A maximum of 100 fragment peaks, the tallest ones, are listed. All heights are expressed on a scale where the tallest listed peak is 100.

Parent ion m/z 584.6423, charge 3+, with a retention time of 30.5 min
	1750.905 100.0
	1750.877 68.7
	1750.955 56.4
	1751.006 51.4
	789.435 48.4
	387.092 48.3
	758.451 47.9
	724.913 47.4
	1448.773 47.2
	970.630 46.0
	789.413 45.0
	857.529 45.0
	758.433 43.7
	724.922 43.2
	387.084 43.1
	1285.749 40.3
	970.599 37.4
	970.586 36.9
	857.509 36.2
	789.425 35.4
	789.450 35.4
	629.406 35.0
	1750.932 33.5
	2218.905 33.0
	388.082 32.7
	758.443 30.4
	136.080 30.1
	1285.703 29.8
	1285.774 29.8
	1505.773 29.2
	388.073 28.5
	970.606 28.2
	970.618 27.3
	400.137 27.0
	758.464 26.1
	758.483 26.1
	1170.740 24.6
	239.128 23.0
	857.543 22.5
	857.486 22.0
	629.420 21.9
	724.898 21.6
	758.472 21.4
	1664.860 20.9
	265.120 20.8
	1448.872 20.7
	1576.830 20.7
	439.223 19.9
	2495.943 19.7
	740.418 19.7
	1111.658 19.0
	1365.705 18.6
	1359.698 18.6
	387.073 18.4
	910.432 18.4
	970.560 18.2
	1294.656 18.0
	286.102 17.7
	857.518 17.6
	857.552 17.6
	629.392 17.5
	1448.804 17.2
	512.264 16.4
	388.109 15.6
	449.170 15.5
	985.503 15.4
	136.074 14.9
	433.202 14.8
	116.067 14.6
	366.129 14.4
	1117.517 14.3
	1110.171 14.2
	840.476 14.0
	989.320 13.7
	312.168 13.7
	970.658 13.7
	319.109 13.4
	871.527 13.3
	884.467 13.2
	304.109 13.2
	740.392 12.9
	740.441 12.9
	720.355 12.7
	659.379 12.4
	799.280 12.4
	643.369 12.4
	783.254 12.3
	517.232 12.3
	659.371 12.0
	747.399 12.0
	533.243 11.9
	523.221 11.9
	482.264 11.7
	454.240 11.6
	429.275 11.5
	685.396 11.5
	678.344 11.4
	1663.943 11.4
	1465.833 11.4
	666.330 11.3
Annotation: 629.406 -> y5, 758.451 -> y6, 857.518 -> y7, 970.606 -> y8, 1170.740 -> y10, 1285.749 -> y11, 643.369 -> y11^2+, 1448.804 -> y12, 724.913 -> y12^2+, 789.435 -> y13^2+, 1664.860 -> y14, 304.109 -> b3, 740.441 -> y6-H2O, 286.102 -> b3-H2O, 449.170 -> b4-H2O, 136.074 -> imm. Y
Call: SSEYDSILVEINKRV
Confidence in the match: 0.99
Alternative assignments: none in contention
Chemical formula: C76H126N20O27
Monoisotopic mass: 1750.9101 Da
Share of listed intensity explained: 17%
Cleavages seen: 9 of 14
Precursor neutral mass: 1750.905 Da
Order not shown by the fragments: S6-I7, I11-V15

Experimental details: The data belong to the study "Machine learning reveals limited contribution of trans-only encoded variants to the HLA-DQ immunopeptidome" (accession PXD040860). The sample under study is from Homo sapiens. HLA-DQ affinity purification with SPVL3 antibody from cell pellets, acid elution, offline C18 RP-HPLC fractionation at pH 2 (2-min fractions), with iRT peptides added; nanoLC C18 gradient, TripleTOF 5600, positive mode IDA with CID. Experimental condition: run type: fraction series; strain: IHW09052; material: HLA-homozygous B lymphoblastoid cells; medium: RPMI with 15% fetal bovine serum and sodium pyruvate; extract: HLA-DQ-bound peptides (SPVL3 antibody affinity eluate); fraction: RP-HPLC fraction 24. The peptides under study were measured in the absence of a protease digestion step. Recorded on TripleTOF 5600.